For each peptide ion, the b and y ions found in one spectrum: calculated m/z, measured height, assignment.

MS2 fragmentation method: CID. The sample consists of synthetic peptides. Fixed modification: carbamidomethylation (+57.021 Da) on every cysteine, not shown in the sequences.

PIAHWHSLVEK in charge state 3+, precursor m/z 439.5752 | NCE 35
1. m/z = 147.113; I = 8; id = y1
2. m/z = 188.116; I = 2; id = y3^2+
3. m/z = 210.124; I = 2; id = b4^2+
4. m/z = 211.144; I = 16; id = b2
5. m/z = 244.658; I = 2; id = y4^2+
6. m/z = 276.155; I = 6; id = y2
7. m/z = 282.181; I = 5; id = b3
8. m/z = 303.163; I = 2; id = b5^2+
9. m/z = 356.703; I = 18; id = y6^2+
10. m/z = 371.693; I = 27; id = b6^2+
11. m/z = 375.224; I = 8; id = y3
12. m/z = 415.209; I = 11; id = b7^2+
13. m/z = 419.240; I = 19; id = b4
14. m/z = 449.743; I = 19; id = y7^2+
15. m/z = 471.751; I = 15; id = b8^2+
16. m/z = 488.308; I = 6; id = y4
17. m/z = 518.272; I = 13; id = y8^2+
18. m/z = 521.285; I = 26; id = b9^2+
19. m/z = 553.791; I = 100; id = y9^2+
20. m/z = 575.340; I = 37; id = y5
21. m/z = 585.806; I = 44; id = b10^2+
22. m/z = 605.319; I = 5; id = b5
23. m/z = 610.333; I = 57; id = y10^2+
24. m/z = 712.399; I = 11; id = y6
25. m/z = 742.378; I = 3; id = b6
26. m/z = 898.478; I = 10; id = y7
27. m/z = 942.494; I = 2; id = b8

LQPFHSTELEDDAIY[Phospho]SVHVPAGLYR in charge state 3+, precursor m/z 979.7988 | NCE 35
1. m/z = 338.182; I = 2; id = y2
2. m/z = 339.203; I = 1; id = b3
3. m/z = 451.266; I = 2; id = y3
4. m/z = 456.756; I = 4; id = y8^2+
5. m/z = 470.730; I = 1; id = b8^2+
6. m/z = 486.271; I = 1; id = b4
7. m/z = 506.290; I = 3; id = y9^2+
8. m/z = 508.288; I = 4; id = y4
9. m/z = 527.272; I = 1; id = b9^2+
10. m/z = 549.806; I = 2; id = y10^2+
11. m/z = 579.325; I = 2; id = y5
12. m/z = 623.330; I = 9; id = b5
13. m/z = 649.307; I = 1; id = b11^2+
14. m/z = 671.321; I = 8; id = y11^2+
15. m/z = 676.378; I = 100; id = y6
16. m/z = 706.820; I = 3; id = b12^2+
17. m/z = 710.362; I = 3; id = b6
18. m/z = 727.863; I = 3; id = y12^2+
19. m/z = 742.339; I = 4; id = b13^2+
20. m/z = 763.382; I = 16; id = y13^2+
21. m/z = 775.446; I = 24; id = y7
22. m/z = 798.881; I = 3; id = b14^2+
23. m/z = 811.410; I = 2; id = b7
24. m/z = 820.895; I = 6; id = y14^2+
25. m/z = 878.409; I = 7; id = y15^2+
26. m/z = 912.505; I = 34; id = y8
27. m/z = 920.396; I = 4; id = b15^2+
28. m/z = 940.452; I = 6; id = b8
29. m/z = 942.930; I = 10; id = y16^2+
30. m/z = 963.911; I = 6; id = b16^2+
31. m/z = 999.472; I = 6; id = y17^2+
32. m/z = 1011.573; I = 16; id = y9
33. m/z = 1013.446; I = 2; id = b17^2+
34. m/z = 1053.536; I = 9; id = b9
35. m/z = 1063.993; I = 3; id = y18^2+
36. m/z = 1081.975; I = 7; id = b18^2+
37. m/z = 1098.605; I = 7; id = y10
38. m/z = 1114.517; I = 14; id = y19^2+
39. m/z = 1131.509; I = 23; id = b19^2+
40. m/z = 1158.033; I = 7; id = y20^2+
41. m/z = 1180.036; I = 2; id = b20^2+
42. m/z = 1182.579; I = 4; id = b10
43. m/z = 1215.554; I = 2; id = b21^2+
44. m/z = 1226.563; I = 13; id = y21^2+
45. m/z = 1244.065; I = 4; id = b22^2+
46. m/z = 1297.606; I = 6; id = b11
47. m/z = 1300.097; I = 12; id = y22^2+
48. m/z = 1300.607; I = 19; id = b23^2+
49. m/z = 1341.635; I = 7; id = y11
50. m/z = 1348.623; I = 41; id = y23^2+
51. m/z = 1382.139; I = 2; id = b24^2+
52. m/z = 1412.633; I = 5; id = b12
53. m/z = 1454.719; I = 3; id = y12
54. m/z = 1483.670; I = 3; id = b13
55. m/z = 1525.756; I = 2; id = y13
56. m/z = 1596.754; I = 1; id = b14
57. m/z = 1640.783; I = 4; id = y14
58. m/z = 1755.810; I = 1; id = y15

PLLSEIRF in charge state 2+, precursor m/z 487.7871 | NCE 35
1. m/z = 166.086; I = 3; id = y1
2. m/z = 211.144; I = 54; id = b2
3. m/z = 322.187; I = 6; id = y2
4. m/z = 324.228; I = 21; id = b3
5. m/z = 382.719; I = 2; id = y6^2+
6. m/z = 405.248; I = 33; id = b7^2+
7. m/z = 411.260; I = 6; id = b4
8. m/z = 435.271; I = 21; id = y3
9. m/z = 439.261; I = 2; id = y7^2+
10. m/z = 540.303; I = 8; id = b5
11. m/z = 564.314; I = 11; id = y4
12. m/z = 651.346; I = 54; id = y5
13. m/z = 653.387; I = 7; id = b6
14. m/z = 764.430; I = 100; id = y6
15. m/z = 809.488; I = 3; id = b7
16. m/z = 877.514; I = 8; id = y7

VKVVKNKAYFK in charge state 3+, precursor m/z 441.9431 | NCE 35
1. m/z = 147.113; I = 2; id = y1
2. m/z = 228.171; I = 8; id = b2
3. m/z = 294.181; I = 2; id = y2
4. m/z = 327.239; I = 4; id = b3
5. m/z = 328.692; I = 1; id = y5^2+
6. m/z = 385.713; I = 5; id = y6^2+
7. m/z = 398.774; I = 4; id = b7^2+
8. m/z = 426.307; I = 2; id = b4
9. m/z = 449.761; I = 6; id = y7^2+
10. m/z = 457.245; I = 3; id = y3
11. m/z = 499.295; I = 14; id = y8^2+
12. m/z = 515.824; I = 2; id = b9^2+
13. m/z = 528.282; I = 8; id = y4
14. m/z = 548.829; I = 100; id = y9^2+
15. m/z = 554.402; I = 2; id = b5
16. m/z = 589.358; I = 5; id = b10^2+
17. m/z = 612.877; I = 18; id = y10^2+
18. m/z = 656.377; I = 2; id = y5
19. m/z = 770.420; I = 5; id = y6
20. m/z = 898.515; I = 3; id = y7

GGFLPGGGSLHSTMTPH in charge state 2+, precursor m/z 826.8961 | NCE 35
1. m/z = 253.130; I = 6; id = y2
2. m/z = 262.119; I = 5; id = b3
3. m/z = 354.177; I = 3; id = y3
4. m/z = 375.203; I = 4; id = b4
5. m/z = 472.255; I = 2; id = b5
6. m/z = 485.218; I = 2; id = y4
7. m/z = 529.277; I = 1; id = b6
8. m/z = 534.251; I = 2; id = y10^2+
9. m/z = 562.761; I = 2; id = y11^2+
10. m/z = 584.791; I = 2; id = b13^2+
11. m/z = 586.265; I = 3; id = y5
12. m/z = 591.272; I = 3; id = y12^2+
13. m/z = 639.798; I = 100; id = y13^2+
14. m/z = 643.320; I = 3; id = b8
15. m/z = 673.297; I = 9; id = y6
16. m/z = 696.340; I = 23; id = y14^2+
17. m/z = 700.835; I = 4; id = b15^2+
18. m/z = 730.352; I = 4; id = b9
19. m/z = 749.361; I = 4; id = b16^2+
20. m/z = 769.875; I = 6; id = y15^2+
21. m/z = 798.385; I = 29; id = y16^2+
22. m/z = 810.356; I = 19; id = y7
23. m/z = 923.440; I = 6; id = y8
24. m/z = 980.495; I = 7; id = b11
25. m/z = 1010.472; I = 6; id = y9
26. m/z = 1067.494; I = 5; id = y10
27. m/z = 1124.515; I = 4; id = y11
28. m/z = 1168.575; I = 2; id = b13
29. m/z = 1181.537; I = 4; id = y12
30. m/z = 1278.590; I = 46; id = y13
31. m/z = 1299.615; I = 4; id = b14
32. m/z = 1391.674; I = 1; id = y14
33. m/z = 1400.663; I = 13; id = b15
34. m/z = 1497.715; I = 2; id = b16

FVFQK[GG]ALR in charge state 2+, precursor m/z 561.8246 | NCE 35
1. m/z = 175.119; I = 13; id = y1
2. m/z = 247.144; I = 19; id = b2
3. m/z = 288.203; I = 14; id = y2
4. m/z = 301.193; I = 3; id = y4^2+
5. m/z = 359.240; I = 18; id = y3
6. m/z = 365.222; I = 3; id = y5^2+
7. m/z = 382.708; I = 2; id = b5^2+
8. m/z = 394.213; I = 6; id = b3
9. m/z = 418.227; I = 5; id = b6^2+
10. m/z = 438.756; I = 100; id = y6^2+
11. m/z = 474.769; I = 9; id = b7^2+
12. m/z = 488.290; I = 16; id = y7^2+
13. m/z = 522.271; I = 22; id = b4
14. m/z = 601.378; I = 25; id = y4
15. m/z = 729.437; I = 23; id = y5
16. m/z = 764.409; I = 20; id = b5
17. m/z = 835.446; I = 8; id = b6
18. m/z = 876.505; I = 51; id = y6
19. m/z = 948.530; I = 18; id = b7
20. m/z = 975.573; I = 8; id = y7

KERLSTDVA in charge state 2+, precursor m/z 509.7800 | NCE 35
1. m/z = 189.123; I = 3; id = y2
2. m/z = 358.208; I = 2; id = b6^2+
3. m/z = 414.246; I = 2; id = b3
4. m/z = 415.722; I = 55; id = b7^2+
5. m/z = 445.733; I = 2; id = y8^2+
6. m/z = 465.256; I = 100; id = b8^2+
7. m/z = 492.230; I = 10; id = y5
8. m/z = 527.330; I = 2; id = b4
9. m/z = 614.362; I = 2; id = b5
10. m/z = 715.410; I = 2; id = b6
11. m/z = 761.415; I = 4; id = y7
12. m/z = 830.437; I = 12; id = b7
13. m/z = 890.458; I = 7; id = y8
14. m/z = 929.505; I = 1; id = b8